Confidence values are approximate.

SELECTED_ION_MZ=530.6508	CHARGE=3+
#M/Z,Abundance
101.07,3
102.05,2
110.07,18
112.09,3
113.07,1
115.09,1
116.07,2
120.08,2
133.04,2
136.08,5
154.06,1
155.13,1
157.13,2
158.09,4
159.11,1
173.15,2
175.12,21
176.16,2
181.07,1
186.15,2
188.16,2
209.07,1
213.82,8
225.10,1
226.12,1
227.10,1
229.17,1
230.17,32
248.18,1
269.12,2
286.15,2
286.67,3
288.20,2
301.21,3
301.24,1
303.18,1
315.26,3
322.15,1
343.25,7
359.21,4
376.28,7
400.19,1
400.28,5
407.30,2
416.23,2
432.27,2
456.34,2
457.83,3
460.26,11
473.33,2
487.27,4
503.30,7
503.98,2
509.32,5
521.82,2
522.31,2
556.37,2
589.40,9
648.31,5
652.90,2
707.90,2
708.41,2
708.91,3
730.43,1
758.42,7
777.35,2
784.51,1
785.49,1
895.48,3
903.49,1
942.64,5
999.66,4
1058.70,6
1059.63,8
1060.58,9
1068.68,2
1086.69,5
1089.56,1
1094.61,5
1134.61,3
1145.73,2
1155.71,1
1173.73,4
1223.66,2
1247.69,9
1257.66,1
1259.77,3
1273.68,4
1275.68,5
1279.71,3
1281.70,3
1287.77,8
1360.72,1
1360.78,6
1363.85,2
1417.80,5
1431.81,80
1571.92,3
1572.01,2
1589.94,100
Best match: [+229.1629]-LLK[+229.1629]EGSSNQR
Confidence in the match: high, 99%
Monoisotopic mass: 1588.9302 Da
Mass error: +0.2 ppm
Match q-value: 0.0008
Protein match: Eukaryotic translation initiation factor 4 gamma 1 (EIF4G1, Q04637)
Residues: 1450-1459
Organism: Homo sapiens
Observed mass: 1588.931 Da
Residues whose order the peaks leave open: none
Fragment matches: Q immonium = 101.07, E immonium = 102.05, R-NH3 immonium = 112.09, y1-NH3 = 158.09, y1 = 175.12, whole tag = 230.17, y2-NH3 = 286.15, y2 = 303.18, a1 = 315.26, b1 = 343.25, y3-NH3 = 400.19, b3²⁺ = 407.30, b2 = 456.34, y6 = 648.31, b9²⁺ = 708.41, y7 = 777.35, b4 = 942.64, b5 = 999.66, a6 = 1058.70, b6-H2O = 1068.68, b6 = 1086.69, y8 = 1134.61, a7 = 1145.73, b7-H2O = 1155.71, b7 = 1173.73, y9 = 1247.69, a8 = 1259.77, b8 = 1287.77, prec = 1589.94

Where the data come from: The analysed material came from Homo sapiens. The sample: material: esophageal biopsy; multiplexed: Barrett's esophagus, paired adjacent normal and non-Barrett's control biopsies. Enzyme used for proteolysis: trypsin. The experiment used Q Exactive HF-X as its mass spectrometer. Fragments with a clear isotope pattern were recalculated as singly charged ions.